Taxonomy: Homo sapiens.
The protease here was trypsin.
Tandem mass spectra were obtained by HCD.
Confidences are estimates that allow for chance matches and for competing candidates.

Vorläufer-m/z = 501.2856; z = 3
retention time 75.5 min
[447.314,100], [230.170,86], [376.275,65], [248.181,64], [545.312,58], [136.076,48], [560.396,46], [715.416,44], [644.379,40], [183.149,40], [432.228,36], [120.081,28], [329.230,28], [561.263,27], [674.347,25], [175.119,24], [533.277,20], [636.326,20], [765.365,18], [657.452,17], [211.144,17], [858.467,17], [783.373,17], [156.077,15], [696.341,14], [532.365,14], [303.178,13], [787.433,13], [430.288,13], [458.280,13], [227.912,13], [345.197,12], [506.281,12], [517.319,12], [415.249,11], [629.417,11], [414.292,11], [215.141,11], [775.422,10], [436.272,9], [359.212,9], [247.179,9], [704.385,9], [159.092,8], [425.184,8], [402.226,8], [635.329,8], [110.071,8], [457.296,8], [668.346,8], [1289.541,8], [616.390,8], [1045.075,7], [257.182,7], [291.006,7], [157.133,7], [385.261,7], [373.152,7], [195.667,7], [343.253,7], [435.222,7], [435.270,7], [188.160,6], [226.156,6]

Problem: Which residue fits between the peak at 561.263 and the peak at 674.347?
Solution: The step is 113.084; leucine or isoleucine (L/I) has residue mass 113.084 and matches it.

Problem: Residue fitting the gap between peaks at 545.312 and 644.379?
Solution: The step is 99.067; valine (V) has residue mass 99.068 and matches it.

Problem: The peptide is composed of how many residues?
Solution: Its length is 11 residues.

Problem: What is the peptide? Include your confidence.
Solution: [+229.1629]-DSLVALLEEQR
Confidence: confident

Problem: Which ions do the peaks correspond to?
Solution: 175.119: y1 +R, 303.178: y2 +Q, 561.263: y4 +EE, 674.347: y5 +L, 787.433: y6 +L, 858.467: y7 +A, 345.197: b1 +[+229.1629]-D, 432.228: b2 +S, 545.312: b3 +L, 644.379: b4 +V, 715.416: b5 +A, 517.319: a3, 616.390: a4, 230.170: tag ion

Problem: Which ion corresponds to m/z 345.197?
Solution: The m/z 345.197 peak is b1, meaning the first residue (D), charge 1+.

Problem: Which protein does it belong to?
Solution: [F-actin]-monooxygenase MICAL3 (MICAL3, Q7RTP6), residues 1968 to 1978.